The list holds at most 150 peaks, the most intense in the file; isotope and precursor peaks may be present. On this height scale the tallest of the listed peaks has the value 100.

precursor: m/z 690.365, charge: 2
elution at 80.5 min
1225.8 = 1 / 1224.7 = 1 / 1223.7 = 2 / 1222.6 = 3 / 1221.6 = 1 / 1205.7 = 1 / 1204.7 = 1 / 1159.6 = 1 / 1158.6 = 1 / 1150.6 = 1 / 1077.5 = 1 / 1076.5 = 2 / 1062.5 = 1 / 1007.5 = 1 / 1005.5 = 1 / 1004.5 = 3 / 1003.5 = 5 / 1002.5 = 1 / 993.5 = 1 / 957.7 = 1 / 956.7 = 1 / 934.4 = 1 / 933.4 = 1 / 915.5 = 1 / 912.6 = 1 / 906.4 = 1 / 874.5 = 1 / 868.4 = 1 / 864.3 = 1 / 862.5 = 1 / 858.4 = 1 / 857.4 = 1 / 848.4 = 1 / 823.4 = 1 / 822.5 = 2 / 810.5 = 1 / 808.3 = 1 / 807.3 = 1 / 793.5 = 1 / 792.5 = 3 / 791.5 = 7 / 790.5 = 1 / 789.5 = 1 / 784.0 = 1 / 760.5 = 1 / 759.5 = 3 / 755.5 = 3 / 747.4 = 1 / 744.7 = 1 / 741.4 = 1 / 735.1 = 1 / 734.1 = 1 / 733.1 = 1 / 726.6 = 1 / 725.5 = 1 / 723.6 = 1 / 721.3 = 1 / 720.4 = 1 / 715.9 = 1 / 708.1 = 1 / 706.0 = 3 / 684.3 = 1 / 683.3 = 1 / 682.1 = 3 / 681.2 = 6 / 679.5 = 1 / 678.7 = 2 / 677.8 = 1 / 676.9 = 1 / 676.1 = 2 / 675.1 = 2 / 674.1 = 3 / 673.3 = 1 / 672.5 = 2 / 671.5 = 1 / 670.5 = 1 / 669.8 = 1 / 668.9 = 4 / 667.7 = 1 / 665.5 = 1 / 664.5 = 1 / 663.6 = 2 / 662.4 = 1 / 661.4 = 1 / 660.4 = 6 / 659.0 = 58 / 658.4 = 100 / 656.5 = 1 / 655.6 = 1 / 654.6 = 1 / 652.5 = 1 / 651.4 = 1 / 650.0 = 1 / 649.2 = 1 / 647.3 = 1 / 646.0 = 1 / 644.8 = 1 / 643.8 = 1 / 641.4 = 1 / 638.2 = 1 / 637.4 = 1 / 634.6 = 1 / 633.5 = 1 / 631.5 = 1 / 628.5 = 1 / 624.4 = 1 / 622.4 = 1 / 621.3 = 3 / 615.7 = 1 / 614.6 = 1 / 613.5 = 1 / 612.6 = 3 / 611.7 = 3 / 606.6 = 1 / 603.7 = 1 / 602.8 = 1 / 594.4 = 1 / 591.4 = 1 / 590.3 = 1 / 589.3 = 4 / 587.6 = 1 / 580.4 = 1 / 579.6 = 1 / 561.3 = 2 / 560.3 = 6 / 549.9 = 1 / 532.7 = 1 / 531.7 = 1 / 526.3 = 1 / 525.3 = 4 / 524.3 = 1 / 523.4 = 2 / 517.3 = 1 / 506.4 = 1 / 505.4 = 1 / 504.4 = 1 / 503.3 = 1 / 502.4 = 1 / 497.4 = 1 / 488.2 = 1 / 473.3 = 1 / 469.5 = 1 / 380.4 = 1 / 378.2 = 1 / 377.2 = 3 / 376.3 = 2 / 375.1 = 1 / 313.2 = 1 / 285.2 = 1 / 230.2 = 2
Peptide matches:
- (tmt)-M(ox)PDMHFK(tmt) [90%]
Modified residues: a TMT 6/10/11-plex tag on the N-terminus, oxidation on M1 and a TMT 6/10/11-plex tag on K7
Elemental formula: C56[13C]8H100N12[15N]2O15S2
Theoretical neutral mass: 1378.7143 Da
Explained intensity: 10%
Protein match: Neuroblast differentiation-associated protein AHNAK (AHNAK, Q09666)
Residues the ladder does not order: P2-D3, H5-F6
Fragment matches:
376.3 y1
377.2 b1
378.2 b1 iso1
589.3 b3
590.3 b3 iso1
660.4 y3
661.4 y3 iso1
791.5 y4
792.5 y4 iso1
1003.5 y6
1004.5 b6
1005.5 b6 iso1

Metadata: Organism: Homo sapiens. Protease: trypsin. Mass spectrometer: Orbitrap Fusion. Fragmentation method: CID. MS2 resolution: low (0.5 m/z tolerance).